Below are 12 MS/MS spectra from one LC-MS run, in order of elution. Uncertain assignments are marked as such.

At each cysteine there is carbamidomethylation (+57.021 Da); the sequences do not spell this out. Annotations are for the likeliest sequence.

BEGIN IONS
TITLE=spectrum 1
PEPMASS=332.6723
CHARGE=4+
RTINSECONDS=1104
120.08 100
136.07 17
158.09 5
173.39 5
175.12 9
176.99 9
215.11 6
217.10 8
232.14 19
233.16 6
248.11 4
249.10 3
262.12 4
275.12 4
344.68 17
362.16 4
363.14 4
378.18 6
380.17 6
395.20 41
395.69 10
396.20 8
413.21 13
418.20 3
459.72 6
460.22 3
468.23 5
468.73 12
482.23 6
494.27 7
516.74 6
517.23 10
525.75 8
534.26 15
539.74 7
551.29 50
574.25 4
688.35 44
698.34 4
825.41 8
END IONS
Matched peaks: 120.08 imm. F; 136.07 imm. Y; 158.09 y1-NH3; 175.12 y1; 215.11 y2-NH3; 232.14 y2; 233.16 a2; 262.12 int FN; 275.12 int HH; 344.68 y6 2+; 378.18 y3-NH3; 380.17 int NQH; 395.20 y3; 413.21 y7 2+; 468.73 y8-NH3 2+; 494.27 y4; 525.75 y9-NH3 2+; 534.26 y9 2+; 551.29 y5; 688.35 y6; 825.41 y7
Candidates, best first:
- LFNQHHGVYGR (99%)
Backbone bonds with an ion: 8 of 10

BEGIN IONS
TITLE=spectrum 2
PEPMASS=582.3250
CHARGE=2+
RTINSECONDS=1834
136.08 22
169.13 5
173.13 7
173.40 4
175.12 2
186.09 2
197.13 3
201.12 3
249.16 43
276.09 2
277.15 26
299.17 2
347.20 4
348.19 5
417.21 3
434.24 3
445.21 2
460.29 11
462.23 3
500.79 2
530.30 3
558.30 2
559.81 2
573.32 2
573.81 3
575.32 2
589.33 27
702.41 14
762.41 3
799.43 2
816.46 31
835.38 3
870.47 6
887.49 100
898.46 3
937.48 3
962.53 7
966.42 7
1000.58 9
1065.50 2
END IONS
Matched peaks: 136.08 imm. Y; 175.12 y1; 186.09 int AN; 249.16 a2; 277.15 b2; 299.17 int LAN; 347.20 y3; 348.19 b3; 434.24 a4; 445.21 b4-NH3; 460.29 y4; 462.23 b4; 500.79 y9 2+; 558.30 b5-NH3; 573.32 precursor-H2O 2+; 573.81 precursor-NH3 2+; 575.32 b5; 589.33 y5; 702.41 y6; 799.43 b7-H2O; 816.46 y7; 870.47 y8-NH3; 887.49 y8; 1000.58 y9
Candidates, best first:
- YLANLELTAR (99%)
Backbone bonds with an ion: 8 of 9

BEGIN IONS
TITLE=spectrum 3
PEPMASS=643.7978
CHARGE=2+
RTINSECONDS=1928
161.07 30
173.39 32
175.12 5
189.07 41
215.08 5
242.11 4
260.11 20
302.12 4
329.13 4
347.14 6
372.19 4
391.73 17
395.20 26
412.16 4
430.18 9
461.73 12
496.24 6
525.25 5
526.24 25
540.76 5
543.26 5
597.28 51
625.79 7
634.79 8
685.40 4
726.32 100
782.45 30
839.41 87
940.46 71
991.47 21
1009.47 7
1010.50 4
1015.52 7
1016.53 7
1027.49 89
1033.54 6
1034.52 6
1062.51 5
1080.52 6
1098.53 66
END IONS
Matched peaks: 161.07 a2; 175.12 y1; 189.07 b2; 260.11 b3; 329.13 b4-H2O; 347.14 b4; 395.20 y3; 430.18 b5-H2O; 461.73 y8-H2O 2+; 526.24 y4; 540.76 y10-H2O 2+; 543.26 b6-H2O; 597.28 y5; 634.79 precursor-H2O 2+; 726.32 y6; 839.41 y7; 940.46 y8; 1009.47 y9-H2O; 1027.49 y9; 1080.52 y10-H2O; 1098.53 y10
Candidates, best first:
- GMASTLEAMGYR (99%)
Backbone bonds with an ion: 9 of 11

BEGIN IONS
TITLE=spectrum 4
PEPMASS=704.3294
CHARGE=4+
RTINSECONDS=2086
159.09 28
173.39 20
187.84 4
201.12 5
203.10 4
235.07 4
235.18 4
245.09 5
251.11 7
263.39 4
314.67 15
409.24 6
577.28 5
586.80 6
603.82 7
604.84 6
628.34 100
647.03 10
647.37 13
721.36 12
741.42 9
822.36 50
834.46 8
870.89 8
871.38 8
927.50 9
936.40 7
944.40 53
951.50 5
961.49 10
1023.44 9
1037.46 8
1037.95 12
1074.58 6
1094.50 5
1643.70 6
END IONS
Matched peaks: 159.09 imm. W; 203.10 int TT; 245.09 int PM[+15.9949]; 314.67 y5 2+; 577.28 y9-H2O 2+; 628.34 y5; 741.42 y6; 822.36 b15 2+; 870.89 b16 2+; 927.50 y7; 944.40 b17 2+; 1037.46 b18 2+; 1643.70 b15
Candidates, best first:
- NIDAFHDAFHTTASDPM[+15.9949]WLPVQER (60%)

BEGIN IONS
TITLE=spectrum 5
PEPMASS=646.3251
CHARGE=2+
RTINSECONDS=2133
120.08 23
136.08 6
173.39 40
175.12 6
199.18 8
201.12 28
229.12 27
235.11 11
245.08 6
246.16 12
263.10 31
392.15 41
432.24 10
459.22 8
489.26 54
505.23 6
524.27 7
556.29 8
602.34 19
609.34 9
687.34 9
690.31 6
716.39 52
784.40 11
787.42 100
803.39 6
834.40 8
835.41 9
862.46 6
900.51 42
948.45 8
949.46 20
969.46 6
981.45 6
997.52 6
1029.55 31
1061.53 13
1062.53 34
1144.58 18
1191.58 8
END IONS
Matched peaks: 120.08 imm. F; 175.12 y1; 235.11 a2; 245.08 int DE; 246.16 y2; 263.10 b2; 392.15 b3; 432.24 y3; 489.26 y4; 505.23 b4; 602.34 y5; 690.31 b6; 716.39 y6; 787.42 y7; 803.39 b7; 900.51 y8; 1029.55 y9; 1144.58 y10
Candidates, best first:
- FDELANIGWAR (99%)
Backbone bonds with an ion: 10 of 10

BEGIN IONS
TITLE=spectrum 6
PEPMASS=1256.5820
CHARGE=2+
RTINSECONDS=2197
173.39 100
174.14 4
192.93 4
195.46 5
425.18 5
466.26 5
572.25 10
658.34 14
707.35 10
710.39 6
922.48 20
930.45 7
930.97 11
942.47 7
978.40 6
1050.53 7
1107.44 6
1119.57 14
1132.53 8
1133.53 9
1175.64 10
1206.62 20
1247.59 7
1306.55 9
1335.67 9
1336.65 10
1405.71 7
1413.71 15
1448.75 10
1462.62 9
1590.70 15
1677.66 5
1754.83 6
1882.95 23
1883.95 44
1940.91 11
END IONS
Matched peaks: 425.18 b4; 466.26 y4; 572.25 b5; 710.39 y6; 922.48 y8; 978.40 b8; 1050.53 y9; 1107.44 b9; 1206.62 y11; 1247.59 precursor-H2O 2+; 1306.55 b11; 1405.71 y13; 1462.62 b13; 1590.70 b14; 1754.83 y16; 1940.91 y17
Candidates, best first:
- TGEHFWGYEAQGVQPDMITFAK (90%)
Backbone bonds with an ion: 10 of 21

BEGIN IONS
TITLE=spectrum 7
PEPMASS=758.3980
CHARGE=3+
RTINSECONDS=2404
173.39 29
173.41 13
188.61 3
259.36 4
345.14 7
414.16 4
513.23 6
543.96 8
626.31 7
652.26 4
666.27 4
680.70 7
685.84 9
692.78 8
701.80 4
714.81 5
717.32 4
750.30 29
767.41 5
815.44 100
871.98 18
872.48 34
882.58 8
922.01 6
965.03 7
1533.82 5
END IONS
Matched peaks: 345.14 b3; 414.16 b4-H2O; 513.23 b5-H2O; 626.31 b6-H2O; 815.44 y14 2+; 871.98 y15 2+; 872.48 y15 2+ 13C; 882.58 y8; 965.03 y17 2+
Candidates, best first:
- TDQSVLPPDDWHPIALEVLK (60%)

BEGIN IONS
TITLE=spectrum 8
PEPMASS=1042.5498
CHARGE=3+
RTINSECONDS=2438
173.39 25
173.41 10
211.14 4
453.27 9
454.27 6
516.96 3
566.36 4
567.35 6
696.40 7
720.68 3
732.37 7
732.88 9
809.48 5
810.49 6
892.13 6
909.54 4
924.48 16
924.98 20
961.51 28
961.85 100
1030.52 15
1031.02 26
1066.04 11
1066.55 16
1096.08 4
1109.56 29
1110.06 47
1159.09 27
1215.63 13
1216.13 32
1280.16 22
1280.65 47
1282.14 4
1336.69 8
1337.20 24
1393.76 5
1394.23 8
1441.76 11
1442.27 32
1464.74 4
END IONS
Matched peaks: 453.27 int PLLE; 454.27 b5; 566.36 int PLLEI; 567.35 b6; 696.40 b7; 732.37 y12 2+; 732.88 y12 2+ 13C; 809.48 b8; 924.48 y15 2+; 924.98 y15 2+ 13C; 961.51 y25 3+; 1030.52 y17 2+; 1031.02 y17 2+ 13C; 1066.04 y18 2+; 1109.56 y19 2+; 1110.06 y19 2+ 13C; 1159.09 y20 2+; 1215.63 y21 2+; 1216.13 y21 2+ 13C; 1280.16 y22 2+; 1280.65 y22 2+ 13C; 1336.69 y23 2+; 1337.20 y23 2+ 13C; 1441.76 y25 2+; 1442.27 y25 2+ 13C
Candidates, best first:
- SGVPLLEIVSAPDIRDPEEAKEYVTELR (90%)
Backbone bonds with an ion: 10 of 27

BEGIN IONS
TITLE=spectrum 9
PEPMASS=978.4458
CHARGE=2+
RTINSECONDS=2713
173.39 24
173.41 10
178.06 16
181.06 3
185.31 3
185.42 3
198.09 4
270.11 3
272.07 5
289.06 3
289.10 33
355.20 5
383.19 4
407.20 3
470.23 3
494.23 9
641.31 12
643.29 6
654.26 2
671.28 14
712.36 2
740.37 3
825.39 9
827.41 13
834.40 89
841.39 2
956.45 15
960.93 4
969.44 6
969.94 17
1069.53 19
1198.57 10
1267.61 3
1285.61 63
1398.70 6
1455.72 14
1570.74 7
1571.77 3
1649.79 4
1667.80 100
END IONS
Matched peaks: 270.11 int PDG; 272.07 b2-NH3; 289.10 b2; 383.19 int PDGI; 407.20 y3; 470.23 int PDGIS; 494.23 y4; 641.31 y5; 643.29 a6; 654.26 b6-NH3; 671.28 b6; 740.37 y6; 825.39 y15-H2O 2+; 827.41 y7; 834.40 y15 2+; 956.45 y8; 969.44 precursor-H2O 2+; 969.94 precursor-NH3 2+; 1069.53 y9; 1198.57 y10; 1267.61 y11-H2O; 1285.61 y11; 1398.70 y12; 1455.72 y13; 1570.74 y14; 1649.79 y15-H2O; 1667.80 y15
Candidates, best first:
- CQPDGISELESVFSTMR (99%)
Backbone bonds with an ion: 13 of 16

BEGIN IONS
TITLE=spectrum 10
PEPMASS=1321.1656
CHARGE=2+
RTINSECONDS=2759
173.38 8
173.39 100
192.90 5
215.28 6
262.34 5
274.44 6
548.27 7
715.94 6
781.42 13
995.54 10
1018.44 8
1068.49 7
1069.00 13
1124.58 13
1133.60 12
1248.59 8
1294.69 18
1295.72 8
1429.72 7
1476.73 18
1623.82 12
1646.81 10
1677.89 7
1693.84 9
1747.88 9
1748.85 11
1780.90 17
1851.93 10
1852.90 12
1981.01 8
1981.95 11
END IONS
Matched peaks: 548.27 b5; 781.42 y6; 995.54 y8; 1124.58 y9; 1248.59 b12; 1294.69 y11; 1646.81 b16; 1693.84 y15; 1780.90 y16; 1851.93 y17; 1981.01 y18
Candidates, best first:
- IEFASLEASANDVAVETITLQYEK (90%)
Backbone bonds with an ion: 10 of 23

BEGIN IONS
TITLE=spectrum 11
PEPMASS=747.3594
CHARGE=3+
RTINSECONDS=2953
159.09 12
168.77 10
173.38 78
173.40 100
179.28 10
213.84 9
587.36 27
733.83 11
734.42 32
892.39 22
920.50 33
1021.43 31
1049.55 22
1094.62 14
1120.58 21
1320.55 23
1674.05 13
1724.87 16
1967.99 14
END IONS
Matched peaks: 159.09 imm. W; 587.36 y5; 734.42 y6; 892.39 b8; 920.50 y7; 1021.43 b9; 1049.55 y8; 1120.58 y9; 1320.55 b12
Candidates, best first:
- TARDEGFDEVAEWFEVLAR (90%)
Backbone bonds with an ion: 7 of 18

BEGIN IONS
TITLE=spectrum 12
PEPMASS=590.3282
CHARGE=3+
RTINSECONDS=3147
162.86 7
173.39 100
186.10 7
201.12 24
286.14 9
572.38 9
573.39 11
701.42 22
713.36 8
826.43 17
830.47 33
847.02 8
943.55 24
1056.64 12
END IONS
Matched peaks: 201.12 a2; 286.14 b3; 572.38 y6; 701.42 y7; 713.36 b7; 826.43 b8; 830.47 y8; 943.55 y9; 1056.64 y10
Candidates, best first:
- DLGIGEQLLEEAIAVAK (90%)
Backbone bonds with an ion: 6 of 16

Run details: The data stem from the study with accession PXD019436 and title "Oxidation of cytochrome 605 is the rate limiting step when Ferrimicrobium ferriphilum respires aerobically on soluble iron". Species of origin: Ferrimicrobium acidiphilum DSM 19497. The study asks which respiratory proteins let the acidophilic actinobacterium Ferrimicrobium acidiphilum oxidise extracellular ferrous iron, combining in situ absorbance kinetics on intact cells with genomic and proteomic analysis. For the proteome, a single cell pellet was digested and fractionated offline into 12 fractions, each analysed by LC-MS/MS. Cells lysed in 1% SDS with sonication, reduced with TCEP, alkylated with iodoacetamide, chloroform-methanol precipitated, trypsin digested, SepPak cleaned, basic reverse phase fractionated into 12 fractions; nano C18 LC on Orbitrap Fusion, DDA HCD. Recorded for this sample: run type: fraction series; strain: DSM 19497; material: cells; fraction: basic reverse phase fraction 11. Proteins were proteolysed with trypsin. MS instrument: Orbitrap Fusion | fragmentation: HCD.